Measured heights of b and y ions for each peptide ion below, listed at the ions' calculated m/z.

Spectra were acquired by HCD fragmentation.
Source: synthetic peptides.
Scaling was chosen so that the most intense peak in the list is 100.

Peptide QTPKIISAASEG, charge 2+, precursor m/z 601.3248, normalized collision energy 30
* '205.08': 42 = y2
* '230.11': 100 = b2
* '292.11': 73 = y3
* '363.15': 12 = y4
* '420.25': 11 = b8(2+)
* '455.26': 9 = b4
* '499.29': 11 = b10(2+)
* '521.22': 17 = y6
* '568.35': 23 = b5
* '681.43': 97 = b6
* '768.46': 55 = b7
* '910.54': 42 = b9
* '972.54': 82 = y10
* '997.57': 38 = b10

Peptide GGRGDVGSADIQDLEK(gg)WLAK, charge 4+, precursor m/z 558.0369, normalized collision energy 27
* '115.05': 3 = b2
* '147.11': 20 = y1
* '218.15': 36 = y2
* '222.10': 6 = b5(2+)
* '271.64': 10 = b6(2+)
* '300.15': 12 = b7(2+)
* '328.17': 2 = b4
* '331.23': 18 = y3
* '343.66': 15 = b8(2+)
* '379.18': 5 = b9(2+)
* '380.23': 7 = y5(2+)
* '436.70': 12 = b10(2+)
* '443.20': 48 = b5
* '444.75': 5 = y6(2+)
* '453.25': 4 = y10(3+)
* '491.60': 3 = y11(3+)
* '501.29': 15 = y7(2+)
* '515.28': 8 = y12(3+)
* '517.31': 26 = y4
* '542.27': 63 = b6
* '544.29': 13 = y13(3+)
* '558.81': 13 = y8(2+)
* '599.29': 59 = b7
* '622.84': 34 = y9(2+)
* '671.33': 5 = b18(3+)
* '679.38': 43 = y10(2+)
* '686.32': 31 = b8
* '736.89': 100 = y11(2+)
* '757.36': 9 = b9
* '759.45': 29 = y5
* '772.41': 69 = y12(2+)
* '815.93': 43 = y13(2+)
* '844.44': 40 = y14(2+)
* '872.39': 14 = b10
* '888.49': 35 = y6
* '985.47': 3 = b11
* '1001.58': 12 = y7
* '1116.60': 28 = y8
* '1244.66': 12 = y9

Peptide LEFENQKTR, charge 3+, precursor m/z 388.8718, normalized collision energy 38
* '175.12': 50 = y1
* '243.13': 18 = b2
* '276.17': 66 = y2
* '323.69': 9 = y5(2+)
* '404.26': 45 = y3
* '532.32': 42 = y4
* '646.36': 100 = y5
* '775.41': 81 = y6

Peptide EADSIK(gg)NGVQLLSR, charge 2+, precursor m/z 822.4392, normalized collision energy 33
* '175.12': 11 = y1
* '201.09': 5 = b2
* '262.15': 22 = y2
* '316.11': 6 = b3
* '375.24': 20 = y3
* '403.15': 14 = b4
* '488.32': 15 = y4
* '564.83': 9 = y9(2+)
* '616.38': 25 = y5
* '621.37': 6 = y10(2+)
* '715.45': 10 = y6
* '722.40': 3 = y12(2+)
* '758.37': 4 = b6
* '772.47': 49 = y7
* '886.51': 100 = y8
* '1128.65': 86 = y9
* '1241.73': 10 = y10
* '1328.76': 6 = y11

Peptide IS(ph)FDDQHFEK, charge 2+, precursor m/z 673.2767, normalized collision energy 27
* '147.11': 49 = y1
* '276.16': 51 = y2
* '281.09': 25 = b2
* '402.19': 9 = y6(2+)
* '423.22': 62 = y3
* '459.70': 22 = y7(2+)
* '533.24': 45 = y8(2+)
* '560.28': 46 = y4
* '616.73': 14 = y9(2+)
* '688.34': 49 = y5
* '803.37': 54 = y6
* '918.40': 100 = y7
* '1065.46': 55 = y8
* '1232.46': 11 = y9

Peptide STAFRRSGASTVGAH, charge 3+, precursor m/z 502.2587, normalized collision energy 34
* '156.08': 100 = y1
* '189.09': 4 = b2
* '227.11': 7 = y2
* '284.14': 6 = y3
* '360.20': 2 = b6(2+)
* '383.20': 2 = y4
* '484.25': 1 = y5
* '511.26': 2 = b10(2+)
* '561.79': 10 = b11(2+)
* '571.28': 2 = y6
* '611.32': 5 = b12(2+)
* '639.83': 47 = b13(2+)
* '675.35': 42 = b14(2+)

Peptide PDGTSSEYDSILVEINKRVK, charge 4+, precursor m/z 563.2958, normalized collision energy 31
* '147.11': 10 = y1
* '213.09': 7 = b2
* '246.18': 3 = y2
* '270.11': 7 = b3
* '371.16': 12 = b4
* '379.26': 4 = y6(2+)
* '402.28': 4 = y3
* '404.60': 2 = y10(3+)
* '433.61': 1 = y11(3+)
* '443.78': 11 = y7(2+)
* '458.19': 11 = b5
* '493.31': 35 = y8(2+)
* '530.38': 3 = y4
* '545.22': 9 = b6
* '549.85': 96 = y9(2+)
* '606.40': 36 = y10(2+)
* '644.42': 9 = y5
* '649.91': 89 = y11(2+)
* '674.26': 44 = b7
* '707.42': 100 = y12(2+)
* '757.50': 9 = y6
* '788.96': 49 = y13(2+)
* '837.33': 3 = b8
* '853.48': 6 = y14(2+)
* '886.55': 17 = y7
* '952.35': 5 = b9
* '985.62': 11 = y8
* '1039.39': 3 = b10
* '1098.70': 6 = y9

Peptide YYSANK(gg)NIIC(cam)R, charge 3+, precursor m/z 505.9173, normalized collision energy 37
* '175.12': 41 = y1
* '327.13': 12 = b2
* '335.15': 62 = y2
* '448.23': 100 = y3
* '459.25': 6 = y6(2+)
* '561.32': 57 = y4
* '675.36': 74 = y5
* '841.38': 10 = b6
* '917.50': 20 = y6
* '1031.54': 15 = y7

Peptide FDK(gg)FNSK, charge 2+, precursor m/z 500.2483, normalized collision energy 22
* '147.11': 18 = y1
* '234.14': 27 = y2
* '263.10': 54 = b2
* '348.19': 31 = y3
* '369.20': 49 = y5(2+)
* '426.71': 28 = y6(2+)
* '495.26': 77 = y4
* '505.24': 50 = b3
* '652.31': 19 = b4
* '737.39': 100 = y5
* '766.35': 17 = b5
* '852.42': 63 = y6

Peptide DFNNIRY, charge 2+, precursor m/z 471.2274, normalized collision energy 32
* '182.08': 10 = y1
* '263.10': 9 = b2
* '338.18': 18 = y2
* '377.15': 1 = b3
* '451.27': 15 = y3
* '565.31': 30 = y4
* '679.35': 100 = y5
* '826.42': 1 = y6

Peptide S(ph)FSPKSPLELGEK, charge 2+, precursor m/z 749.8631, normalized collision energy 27
* '147.11': 19 = y1
* '276.16': 6 = y2
* '315.07': 17 = b2
* '333.18': 24 = y3
* '402.11': 14 = b3
* '446.26': 34 = y4
* '500.79': 8 = y9(2+)
* '549.31': 100 = y10(2+)
* '575.30': 5 = y5
* '592.83': 62 = y11(2+)
* '666.36': 55 = y12(2+)
* '785.44': 41 = y7
* '872.47': 44 = y8
* '1000.57': 9 = y9
* '1053.47': 6 = b9
* '1097.62': 63 = y10
* '1184.65': 5 = y11

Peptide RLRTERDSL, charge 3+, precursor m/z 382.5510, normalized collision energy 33
* '132.10': 60 = y1
* '213.65': 47 = b3(2+)
* '219.13': 20 = y2
* '270.19': 40 = b2
* '328.70': 40 = b5(2+)
* '406.75': 27 = b6(2+)
* '438.73': 80 = y7(2+)
* '464.26': 27 = b7(2+)
* '490.26': 80 = y4
* '495.27': 100 = y8(2+)
* '507.78': 13 = b8(2+)
* '619.30': 40 = y5
* '720.35': 40 = y6

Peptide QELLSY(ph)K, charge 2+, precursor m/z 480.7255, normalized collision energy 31
* '147.11': 10 = y1
* '258.11': 8 = b2
* '295.63': 1 = y4(2+)
* '352.17': 2 = y5(2+)
* '371.19': 4 = b3
* '390.14': 26 = y2
* '477.17': 100 = y3
* '590.26': 61 = y4
* '703.34': 42 = y5
* '832.39': 3 = y6

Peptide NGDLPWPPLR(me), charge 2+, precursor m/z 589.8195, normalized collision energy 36
* '172.07': 43 = b2
* '189.13': 9 = y1
* '287.10': 49 = b3
* '390.23': 4 = y6(2+)
* '399.27': 5 = y3
* '400.18': 3 = b4
* '496.32': 67 = y4
* '682.40': 13 = y5
* '779.46': 100 = y6
* '892.54': 8 = y7
* '1007.57': 2 = y8